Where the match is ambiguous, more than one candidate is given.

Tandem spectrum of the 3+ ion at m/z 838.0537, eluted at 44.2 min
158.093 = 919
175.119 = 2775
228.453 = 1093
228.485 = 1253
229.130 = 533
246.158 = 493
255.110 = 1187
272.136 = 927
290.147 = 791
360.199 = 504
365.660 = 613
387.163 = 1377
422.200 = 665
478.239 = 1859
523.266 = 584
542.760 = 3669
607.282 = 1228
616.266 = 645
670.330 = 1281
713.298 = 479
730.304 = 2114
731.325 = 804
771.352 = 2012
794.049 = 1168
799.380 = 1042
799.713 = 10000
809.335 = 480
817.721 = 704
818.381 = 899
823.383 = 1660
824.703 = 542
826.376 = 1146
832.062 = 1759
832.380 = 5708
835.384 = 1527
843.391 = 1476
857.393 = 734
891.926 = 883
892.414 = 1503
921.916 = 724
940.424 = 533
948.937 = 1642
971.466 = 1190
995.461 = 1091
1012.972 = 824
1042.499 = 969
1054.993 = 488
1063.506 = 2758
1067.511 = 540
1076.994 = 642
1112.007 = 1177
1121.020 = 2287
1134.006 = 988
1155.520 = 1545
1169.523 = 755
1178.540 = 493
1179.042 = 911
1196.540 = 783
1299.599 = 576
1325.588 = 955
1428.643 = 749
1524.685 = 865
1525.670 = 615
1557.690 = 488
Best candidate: DRDTQNLQAQEEEREFYNAR
Reliability: 99%
Not ruled out: none close
PTMs: none | Molecular formula: C103H158N34O40 | Calculated mass: 2511.1375 Da | Bond coverage: 18 of 19 | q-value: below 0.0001 | Source protein: Smad nuclear-interacting protein 1 (SNIP1, Q8TAD8) | Protein's organism: Homo sapiens
Peak identities:
175.119	y1
246.158	y2
360.199	y3
523.266	y4
670.330	y5
799.380	y6
478.239	y7++
542.760	y8++
607.282	y9++
771.352	y12++
835.384	y13++
891.926	y14++
948.937	y15++
1012.972	y16++
1063.506	y17++
1121.020	y18++
799.713	y19+++
272.136	b2
387.163	b3
616.266	b5
730.304	b6
365.660	b6++
843.391	b7
422.200	b7++
971.466	b8
1042.499	b9
1299.599	b11
1428.643	b12
1557.690	b13
857.393	b14++
921.916	b15++
995.461	b16++
1076.994	b17++
1134.006	b18++
1169.523	b19++
158.093	y1-NH3
229.130	y2-NH3
1067.511	y8-NH3
1196.540	y9-NH3
1325.588	y10-NH3
1524.685	y12-NH3
940.424	y15-NH3++
1054.993	y17-NH3++
1112.007	y18-H2O++
255.110	b2-NH3
713.298	b6-NH3
826.376	b7-NH3
832.062	precursor-H2O+++
832.380	precursor-NH3+++

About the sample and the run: The sample was taken from Homo sapiens. The sample: strain: HEK-293T; material: nuclear extract; extract: mNeonGreen-Trap immunoprecipitation. The digesting enzyme was trypsin. The spectra come from Orbitrap Exploris 480, and fragmentation was by HCD.